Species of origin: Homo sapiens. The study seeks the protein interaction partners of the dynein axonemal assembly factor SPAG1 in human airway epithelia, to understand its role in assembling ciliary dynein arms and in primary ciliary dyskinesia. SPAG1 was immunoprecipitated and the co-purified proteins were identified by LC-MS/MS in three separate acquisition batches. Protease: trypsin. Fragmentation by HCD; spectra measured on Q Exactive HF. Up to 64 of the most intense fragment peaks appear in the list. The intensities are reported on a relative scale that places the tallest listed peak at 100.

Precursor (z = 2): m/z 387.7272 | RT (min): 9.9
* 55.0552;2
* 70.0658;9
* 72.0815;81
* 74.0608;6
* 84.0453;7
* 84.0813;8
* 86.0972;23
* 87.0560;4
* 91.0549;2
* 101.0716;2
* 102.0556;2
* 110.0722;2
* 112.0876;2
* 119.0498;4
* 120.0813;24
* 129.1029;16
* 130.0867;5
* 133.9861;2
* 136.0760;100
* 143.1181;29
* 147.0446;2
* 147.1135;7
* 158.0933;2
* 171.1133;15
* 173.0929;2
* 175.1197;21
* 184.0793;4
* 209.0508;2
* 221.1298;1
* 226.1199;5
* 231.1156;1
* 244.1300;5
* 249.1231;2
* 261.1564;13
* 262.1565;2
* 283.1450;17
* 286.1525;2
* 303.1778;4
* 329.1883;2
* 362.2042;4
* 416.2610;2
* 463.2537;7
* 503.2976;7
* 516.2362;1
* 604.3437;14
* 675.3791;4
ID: VATSLQR
Match probability: 99%
Runners-up: none
PTMs: none
Molecular formula: C32H59N11O11
Calculated mass: 773.4396 Da
Cleavages seen: 6 of 6
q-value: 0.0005
Protein's organism: Homo sapiens
Measured neutral mass: 773.440 Da
Order not shown by the fragments: none
Ion assignments: Imm-V (72.0815); Imm-T (74.0608); Imm-Q-17 (84.0453); Imm-L/I (86.0972); Imm-Q (101.0716); Imm-R-17 (112.0876); a(2) (143.1181); y(1)-17 (158.0933); b(2) (171.1133); internal-AT (173.0929); y(1) (175.1197); y(2)-17 (286.1525); y(2) (303.1778); y(6)-18^2+ (329.1883); y(3) (416.2610); y(4) (503.2976); y(5) (604.3437); y(6) (675.3791)